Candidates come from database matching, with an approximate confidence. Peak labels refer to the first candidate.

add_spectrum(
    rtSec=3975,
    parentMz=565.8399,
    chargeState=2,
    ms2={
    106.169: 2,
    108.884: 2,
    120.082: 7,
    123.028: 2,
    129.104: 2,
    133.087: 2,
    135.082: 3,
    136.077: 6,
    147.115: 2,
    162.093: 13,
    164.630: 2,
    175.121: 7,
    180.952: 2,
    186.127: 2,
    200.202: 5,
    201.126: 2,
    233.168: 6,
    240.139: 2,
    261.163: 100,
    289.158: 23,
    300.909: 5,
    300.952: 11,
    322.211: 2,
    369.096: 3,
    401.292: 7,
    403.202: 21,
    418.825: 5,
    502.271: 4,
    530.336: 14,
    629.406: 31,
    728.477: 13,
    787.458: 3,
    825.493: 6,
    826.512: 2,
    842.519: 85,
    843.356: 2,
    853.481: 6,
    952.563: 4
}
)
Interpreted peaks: 136.077 = imm Y, 162.093 = a1, 175.121 = y1, 261.163 = a2, 289.158 = b2, 401.292 = y3, 403.202 = b3, 502.271 = b4, 530.336 = y4, 629.406 = y5, 728.477 = y6, 825.493 = y7-NH3, 842.519 = y7
Call: [Delta:H(2)C(2)]-YVNVVELLR 85%
Modifications: an acetaldehyde adduct on the N-terminus
Theoretical neutral mass: 1129.6495 Da
Error: +13.9 ppm
Matched intensity: 80%
Backbone bonds with an ion: 6 of 8
Residues the ladder does not order: Y1-V2

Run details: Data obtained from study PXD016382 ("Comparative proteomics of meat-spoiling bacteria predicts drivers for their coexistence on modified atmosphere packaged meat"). Sample conditions: material: bacterial cells; medium: meat simulation medium; time: exponential growth phase. The proteins underwent trypsin digestion. Instrument: Q Exactive HF-X, HCD.